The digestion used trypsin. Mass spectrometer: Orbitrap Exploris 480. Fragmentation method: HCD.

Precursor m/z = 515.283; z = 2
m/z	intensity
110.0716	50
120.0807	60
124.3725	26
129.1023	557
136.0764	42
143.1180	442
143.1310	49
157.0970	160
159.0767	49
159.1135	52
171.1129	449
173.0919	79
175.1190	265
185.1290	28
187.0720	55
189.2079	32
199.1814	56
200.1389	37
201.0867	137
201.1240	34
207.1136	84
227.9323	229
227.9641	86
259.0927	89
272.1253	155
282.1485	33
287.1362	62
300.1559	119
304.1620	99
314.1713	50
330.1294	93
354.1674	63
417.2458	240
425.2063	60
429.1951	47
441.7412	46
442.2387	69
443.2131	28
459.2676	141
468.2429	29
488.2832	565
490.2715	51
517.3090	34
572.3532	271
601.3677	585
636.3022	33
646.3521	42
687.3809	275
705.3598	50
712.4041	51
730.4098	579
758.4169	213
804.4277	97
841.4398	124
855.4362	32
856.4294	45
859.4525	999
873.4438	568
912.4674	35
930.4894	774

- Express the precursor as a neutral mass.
  (m/z − 1.00728) × 2 = 1028.551 Da.

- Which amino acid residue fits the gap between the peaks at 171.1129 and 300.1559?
  The spacing comes out at 129.0430. That corresponds to glutamate (E), residue mass 129.0426.

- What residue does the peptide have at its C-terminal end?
  Arginine [R].

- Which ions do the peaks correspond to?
  y(1) +R (175.1190) | y(2) +E (304.1620) | y(3) +L (417.2458) | y(4) +A (488.2832) | y(5) +L (601.3677) | y(6) +E (730.4098) | y(7) +E (859.4525) | y(8) +A (930.4894) | b(2) +VA (171.1129) | b(3) +E (300.1559) | b(4) +E (429.1951) | y(2)-NH3 (287.1362) | y(6)-H2O (712.4041) | y(7)-H2O (841.4398) | b(3)-H2O (282.1485) | a(2) (143.1180) | internal AE-CO (173.0919) | internal LA (185.1290) | internal AE (201.0867) | internal EE (259.0927) | internal ELA (314.1713) | internal AEE (330.1294) | internal AEEL (443.2131)

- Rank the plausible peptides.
  VAEELALER [secure, 99%]

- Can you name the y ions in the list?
  y1, y2, y3, y4, y5, y6, y7 and y8.

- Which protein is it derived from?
  MICOS complex subunit MIC19 isoform X1 (Chchd3, A0AAX6RCU5, Heterocephalus glaber), residues 66 to 74; the same sequence is also encoded elsewhere (other genes: 1).